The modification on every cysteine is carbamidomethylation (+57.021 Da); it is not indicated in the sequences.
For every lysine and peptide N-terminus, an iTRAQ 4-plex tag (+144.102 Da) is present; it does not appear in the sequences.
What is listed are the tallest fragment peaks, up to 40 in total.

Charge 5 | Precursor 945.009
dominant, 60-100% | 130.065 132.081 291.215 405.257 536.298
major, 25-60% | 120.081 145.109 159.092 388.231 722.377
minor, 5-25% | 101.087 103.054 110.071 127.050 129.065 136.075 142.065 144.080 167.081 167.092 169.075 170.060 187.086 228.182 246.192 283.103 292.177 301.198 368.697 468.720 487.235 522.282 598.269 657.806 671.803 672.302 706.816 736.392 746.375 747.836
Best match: FFTSHN(deam)GMQFSTWDNDNDKFEGNCAEQDGSGWWMNK [55%]
Annotation:
m/z 110.071: immonium H
m/z 120.081: immonium F
m/z 145.109: intact tag
m/z 159.092: immonium W
m/z 291.215: y_1
m/z 292.177: b_1
m/z 388.231: y_2-NH3
m/z 405.257: y_2
m/z 468.720: b_7++
m/z 522.282: b_3-H2O
m/z 536.298: y_3
m/z 598.269: b_9++
m/z 671.803: b_10++
m/z 672.302: b_10++ isotope
m/z 722.377: y_4
m/z 746.375: b_5-H2O

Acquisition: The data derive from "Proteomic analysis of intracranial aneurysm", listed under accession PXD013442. The sample was sourced from Homo sapiens. Sample details: material: brain vessel tissue; groups in itraq mix: control and three intracranial aneurysm subgroups (pooled). Protease: trypsin. Setup: LTQ Orbitrap, HCD.